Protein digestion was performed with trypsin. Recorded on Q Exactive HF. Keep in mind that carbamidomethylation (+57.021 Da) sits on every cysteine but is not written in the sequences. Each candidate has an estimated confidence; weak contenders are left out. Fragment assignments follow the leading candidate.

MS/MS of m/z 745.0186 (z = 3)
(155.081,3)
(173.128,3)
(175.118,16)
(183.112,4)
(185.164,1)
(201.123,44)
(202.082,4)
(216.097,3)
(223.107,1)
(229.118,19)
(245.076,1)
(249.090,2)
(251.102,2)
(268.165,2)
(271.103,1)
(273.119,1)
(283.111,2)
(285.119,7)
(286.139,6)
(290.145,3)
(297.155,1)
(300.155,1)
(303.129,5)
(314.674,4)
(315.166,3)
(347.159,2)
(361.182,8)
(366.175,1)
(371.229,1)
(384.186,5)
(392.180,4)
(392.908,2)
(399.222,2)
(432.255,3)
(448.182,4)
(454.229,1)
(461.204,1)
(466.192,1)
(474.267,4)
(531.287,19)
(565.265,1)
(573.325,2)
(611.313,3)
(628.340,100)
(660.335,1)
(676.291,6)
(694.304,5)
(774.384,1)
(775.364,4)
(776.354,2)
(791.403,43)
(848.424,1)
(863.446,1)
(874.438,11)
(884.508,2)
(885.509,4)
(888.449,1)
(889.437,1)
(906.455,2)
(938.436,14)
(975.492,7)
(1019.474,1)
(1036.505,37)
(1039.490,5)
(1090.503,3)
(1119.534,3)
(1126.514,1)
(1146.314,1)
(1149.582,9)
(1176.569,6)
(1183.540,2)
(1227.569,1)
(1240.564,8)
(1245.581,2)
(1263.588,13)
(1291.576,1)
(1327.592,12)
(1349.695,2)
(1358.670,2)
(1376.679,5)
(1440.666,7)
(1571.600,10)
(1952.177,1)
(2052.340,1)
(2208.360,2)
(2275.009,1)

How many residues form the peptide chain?
Number of residues: 21.

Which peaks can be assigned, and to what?
mz,ion
155.08,int PG
175.12,y1
201.12,a2
202.08,int SN
216.10,int NT
223.11,int YS-28
229.12,b2
249.09,int TM[+15.9949]
251.10,int YS
268.17,int PGI
273.12,y2-17
285.12,int SNT-18
290.15,y2
297.16,int NTV-18
300.16,int IAD
303.13,int SNT
314.67,y6^2
315.17,int NTV
361.18,y3
392.18,b3
454.23,int PGIAD
461.20,b4-18
466.19,int YSNT
474.27,y4
531.29,y5
611.31,y6-17
628.34,y6
676.29,b6-18
694.30,b6
774.38,y7-17
775.36,b7-18
791.40,y7
874.44,y8-64
888.45,b8-18
906.46,b8
938.44,y8
975.49,y9-64
1039.49,y9
1090.50,b11-17
1119.53,y11-64
1126.51,y10
1176.57,y12-64
1183.54,y11
1240.56,y12
1263.59,y13-64
1327.59,y13
1376.68,y14-64
1440.67,y14

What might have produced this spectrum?
#1 DLYSNTVLSGGSTM[+15.9949]YPGIADR (almost certain, 99%)
Further peaks fit a co-eluting peptide: VEGIVEAANSLLPSYAADKER/3 at m/z 744.72, with b3 286.14, b4 399.22, y3 432.26, y9 1036.51, y10 1149.58, y12 1349.70